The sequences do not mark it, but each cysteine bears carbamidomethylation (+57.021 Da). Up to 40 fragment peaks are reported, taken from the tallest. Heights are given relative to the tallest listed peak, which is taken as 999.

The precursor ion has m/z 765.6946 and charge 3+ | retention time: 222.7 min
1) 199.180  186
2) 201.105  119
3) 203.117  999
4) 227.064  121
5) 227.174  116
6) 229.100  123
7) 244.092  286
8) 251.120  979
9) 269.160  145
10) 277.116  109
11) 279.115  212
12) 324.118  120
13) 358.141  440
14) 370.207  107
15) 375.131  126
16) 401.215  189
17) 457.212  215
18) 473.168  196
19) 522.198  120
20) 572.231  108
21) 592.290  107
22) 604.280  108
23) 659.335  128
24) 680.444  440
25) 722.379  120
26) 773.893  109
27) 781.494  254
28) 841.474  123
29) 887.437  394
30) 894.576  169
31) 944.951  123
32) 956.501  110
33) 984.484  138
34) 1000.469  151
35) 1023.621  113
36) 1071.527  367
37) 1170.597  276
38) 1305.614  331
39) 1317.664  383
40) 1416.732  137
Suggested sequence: FMQDPMEVFVDDETKLTLH
Probability correct: 99%
PTMs: none | Matched intensity: 59% | Taxon: Homo sapiens
Peak assignments: 201.11 internal PM-CO, 229.10 internal PM, 244.09 internal QD, 251.12 a2, 269.16 y2, 279.12 b2, 358.14 internal PME, 370.21 y3, 375.13 internal MQD, 457.21 internal PMEV, 473.17 internal DPME, 522.20 b4, 604.28 internal PMEVF, 659.34 y11++, 841.47 y7, 887.44 y15++, 944.95 y16++, 956.50 y8, 1000.47 y17-NH3++, 1071.53 y9, 1170.60 y10, 1317.66 y11, 1416.73 y12

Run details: Species: Homo sapiens. The sample: strain: K562; treatment: none (nuclear proteome); extract: nuclear extract, FASP digest; method: label-free, UPS2 spike-in. MS/MS fragmentation: HCD.